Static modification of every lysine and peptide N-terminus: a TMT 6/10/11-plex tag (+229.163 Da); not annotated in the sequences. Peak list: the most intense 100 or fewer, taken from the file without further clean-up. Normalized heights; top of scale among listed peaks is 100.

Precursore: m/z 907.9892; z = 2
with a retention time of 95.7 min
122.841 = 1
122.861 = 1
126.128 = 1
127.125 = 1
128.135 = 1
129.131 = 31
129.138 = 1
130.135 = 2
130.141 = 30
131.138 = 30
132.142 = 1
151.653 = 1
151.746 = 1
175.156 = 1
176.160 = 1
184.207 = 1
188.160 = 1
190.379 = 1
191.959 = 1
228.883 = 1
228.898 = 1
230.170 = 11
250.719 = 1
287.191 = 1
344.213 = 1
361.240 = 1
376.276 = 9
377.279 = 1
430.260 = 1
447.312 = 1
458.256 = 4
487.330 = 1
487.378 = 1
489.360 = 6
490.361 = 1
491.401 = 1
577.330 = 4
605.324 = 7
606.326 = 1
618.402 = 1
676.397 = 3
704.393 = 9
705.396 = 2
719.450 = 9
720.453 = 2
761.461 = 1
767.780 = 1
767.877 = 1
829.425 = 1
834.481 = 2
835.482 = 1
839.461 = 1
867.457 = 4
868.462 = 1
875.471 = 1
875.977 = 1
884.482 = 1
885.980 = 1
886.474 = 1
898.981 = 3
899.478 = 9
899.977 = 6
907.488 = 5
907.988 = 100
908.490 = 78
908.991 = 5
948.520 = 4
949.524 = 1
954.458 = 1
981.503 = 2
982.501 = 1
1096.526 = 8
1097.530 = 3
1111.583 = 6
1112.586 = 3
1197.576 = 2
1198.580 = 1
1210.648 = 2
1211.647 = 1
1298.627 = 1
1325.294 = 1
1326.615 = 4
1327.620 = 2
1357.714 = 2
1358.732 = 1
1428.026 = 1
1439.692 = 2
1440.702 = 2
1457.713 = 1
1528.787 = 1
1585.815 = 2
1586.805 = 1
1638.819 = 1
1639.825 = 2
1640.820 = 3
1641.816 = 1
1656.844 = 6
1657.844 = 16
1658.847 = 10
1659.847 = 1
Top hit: GGNFVYNDTELK [high, 99%]
Bonds covered: 11 of 11
Protein's organism: Lacticaseibacillus rhamnosus
Stretches of unproven order: none
Ion assignments:
  126.128 reporter ion
  127.125 reporter ion
  128.135 reporter ion
  129.131 reporter ion
  129.138 reporter ion
  130.135 reporter ion
  130.141 reporter ion
  131.138 reporter ion
  132.142 reporter ion isotope
  230.170 whole tag
  287.191 b1
  344.213 b2
  376.276 y1
  377.279 y1 isotope
  430.260 a3
  458.256 b3
  489.360 y2
  490.361 y2 isotope
  577.330 a4
  605.324 b4
  606.326 b4 isotope
  618.402 y3
  676.397 a5
  704.393 b5
  705.396 b5 isotope
  719.450 y4
  720.453 y4 isotope
  834.481 y5
  835.482 y5 isotope
  839.461 a6
  867.457 b6
  868.462 b6 isotope
  898.981 parent-H2O(2+)
  899.478 parent-NH3(2+)
  899.977 parent-NH3(2+) isotope
  907.988 parent(2+)
  908.490 parent(2+) isotope
  908.991 parent(2+) 2nd isotope
  948.520 y6
  949.524 y6 isotope
  981.503 b7
  982.501 b7 isotope
  1096.526 b8
  1097.530 b8 isotope
  1111.583 y7
  1112.586 y7 isotope
  1197.576 b9
  1198.580 b9 isotope
  1210.648 y8
  1211.647 y8 isotope
  1298.627 a10
  1326.615 b10
  1327.620 b10 isotope
  1357.714 y9
  1439.692 b11
  1440.702 b11 isotope
  1528.787 y11

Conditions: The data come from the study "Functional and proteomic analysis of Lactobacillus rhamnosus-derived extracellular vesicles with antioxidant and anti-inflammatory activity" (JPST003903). The sample was obtained from Lacticaseibacillus rhamnosus. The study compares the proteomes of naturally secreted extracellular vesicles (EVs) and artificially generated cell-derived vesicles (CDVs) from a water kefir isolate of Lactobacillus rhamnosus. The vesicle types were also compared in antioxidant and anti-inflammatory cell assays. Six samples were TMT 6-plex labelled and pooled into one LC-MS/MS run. Recorded for this sample: strain: BS-Pro-8 (KCTC 15876BP); material: bacterial vesicles (extracellular vesicles and cell-derived vesicles, pooled); method: TMT 6-plex, nano-LC C18, Orbitrap Exploris 480; tmt channels: extracellular vesicles and cell-derived vesicles. Proteins were subjected to digestion with trypsin. Which fragmentation method? HCD.